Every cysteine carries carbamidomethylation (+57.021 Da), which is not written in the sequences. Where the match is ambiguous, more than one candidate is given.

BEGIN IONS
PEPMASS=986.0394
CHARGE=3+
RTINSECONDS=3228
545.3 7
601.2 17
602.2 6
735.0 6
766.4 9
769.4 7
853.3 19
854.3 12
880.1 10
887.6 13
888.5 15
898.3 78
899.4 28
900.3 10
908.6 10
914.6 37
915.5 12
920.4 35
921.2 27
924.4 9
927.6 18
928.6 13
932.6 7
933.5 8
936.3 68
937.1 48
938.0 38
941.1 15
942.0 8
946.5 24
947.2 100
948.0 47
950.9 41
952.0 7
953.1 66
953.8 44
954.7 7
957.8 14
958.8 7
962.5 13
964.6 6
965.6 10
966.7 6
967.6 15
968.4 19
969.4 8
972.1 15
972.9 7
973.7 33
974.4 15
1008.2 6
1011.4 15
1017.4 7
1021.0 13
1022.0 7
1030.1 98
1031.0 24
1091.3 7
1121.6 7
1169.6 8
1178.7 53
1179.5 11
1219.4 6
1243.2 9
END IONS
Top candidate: EAAEAEPAEPSS[Phospho]PAAEAEGASAS[Phospho]STSS[Phospho]PK (prob. 15%); EAAEAEPAEPSS[Phospho]PAAEAEGASASS[Phospho]TSS[Phospho]PK (prob. 15%); EAAEAEPAEPSS[Phospho]PAAEAEGASASSTS[Phospho]S[Phospho]PK (prob. 10%); EAAEAEPAEPSS[Phospho]PAAEAEGASASST[Phospho]SS[Phospho]PK (prob. 5%)
The doubt is over which residue is modified.
Neutral mass: 2955.096 Da
Matched peaks under the best match:
- 601.2: b6
- 602.2: b6 M+1
- 735.0: y14++
- 769.4: b8
- 853.3: y7
- 898.3: b9
- 899.4: b9 M+1
- 924.4: y8 or b20-H3PO4++
- 932.6: y19-H3PO4++
- 953.1: prec-H3PO4+++
- 964.6: b20-H2O++
- 973.7: b20++
- 1011.4: y9
- 1021.0: y20-H2O++
- 1030.1: y20++
- 1169.6: y23-H2O++
- 1178.7: y23++
- 1243.2: y24++

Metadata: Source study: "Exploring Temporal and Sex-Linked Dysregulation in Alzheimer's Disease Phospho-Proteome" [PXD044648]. The sample originates from Mus musculus. The sample: material: hippocampus; time: 9 months of age; extract: TiO2-enriched phosphopeptides. The enzyme used for digestion was trypsin. Spectra from LTQ Orbitrap Elite, fragmentation method CID. Expect fragment mass errors of up to 0.5 m/z.